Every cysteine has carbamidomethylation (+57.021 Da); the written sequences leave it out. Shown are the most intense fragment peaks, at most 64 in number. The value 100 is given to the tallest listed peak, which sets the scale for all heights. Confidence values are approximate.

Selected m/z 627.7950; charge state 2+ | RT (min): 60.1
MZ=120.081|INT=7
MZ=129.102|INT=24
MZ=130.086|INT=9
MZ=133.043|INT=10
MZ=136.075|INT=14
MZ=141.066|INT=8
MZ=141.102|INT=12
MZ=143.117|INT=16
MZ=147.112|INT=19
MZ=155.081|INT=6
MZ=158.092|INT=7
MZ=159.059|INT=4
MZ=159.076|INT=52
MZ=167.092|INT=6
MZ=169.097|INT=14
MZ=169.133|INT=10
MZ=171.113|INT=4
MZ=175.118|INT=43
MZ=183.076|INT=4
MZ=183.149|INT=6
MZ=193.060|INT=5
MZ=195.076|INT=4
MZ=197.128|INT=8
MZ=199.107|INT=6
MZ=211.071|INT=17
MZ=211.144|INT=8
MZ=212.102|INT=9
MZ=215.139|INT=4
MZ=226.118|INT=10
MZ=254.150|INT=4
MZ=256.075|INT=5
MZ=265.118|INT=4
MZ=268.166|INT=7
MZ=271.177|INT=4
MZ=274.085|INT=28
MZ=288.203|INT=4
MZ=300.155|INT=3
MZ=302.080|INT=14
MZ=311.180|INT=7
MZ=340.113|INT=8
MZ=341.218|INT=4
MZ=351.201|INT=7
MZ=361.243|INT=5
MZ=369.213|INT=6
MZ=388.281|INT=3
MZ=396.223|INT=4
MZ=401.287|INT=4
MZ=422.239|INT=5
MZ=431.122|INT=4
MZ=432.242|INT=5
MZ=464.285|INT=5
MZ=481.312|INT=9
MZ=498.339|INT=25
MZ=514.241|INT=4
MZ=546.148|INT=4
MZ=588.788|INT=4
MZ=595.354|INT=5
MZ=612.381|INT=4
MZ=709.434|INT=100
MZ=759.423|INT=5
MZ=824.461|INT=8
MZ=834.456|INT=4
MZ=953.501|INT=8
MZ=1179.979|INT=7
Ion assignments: {"y1 +R": 175.118, "y2 +I": 288.203, "y3 +L": 401.287, "y4 +P": 498.339, "y5 +N": 612.381, "y6 +P": 709.434, "y7 +D": 824.461, "y8 +E": 953.501, "b2 +[+26.0157]-DC": 302.080, "b3 +E": 431.122, "b4 +D": 546.148, "y1-NH3": 158.092, "y2-NH3": 271.177, "y4-NH3": 481.312, "y5-NH3": 595.354, "a2": 274.085, "internal PL-CO": 183.149, "internal PL": 211.144, "internal PN": 212.102, "internal PNPL": 422.239, "imm(C(cam))": 133.043}
Peptide call: [+26.0157]-DCEDPNPLIR
Assignment confidence: strong, 90%
Cleavages seen: 8 of 9
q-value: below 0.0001
Stretches of unproven order: D1-C2

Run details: The origin of the sample is Homo sapiens. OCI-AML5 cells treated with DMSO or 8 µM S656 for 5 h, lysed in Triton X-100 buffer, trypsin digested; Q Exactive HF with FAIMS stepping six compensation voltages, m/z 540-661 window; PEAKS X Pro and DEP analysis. Sample conditions: strain: OCI-AML5; material: cells. Digestion: trypsin. Mass spectrometer Q Exactive HF, fragmentation HCD.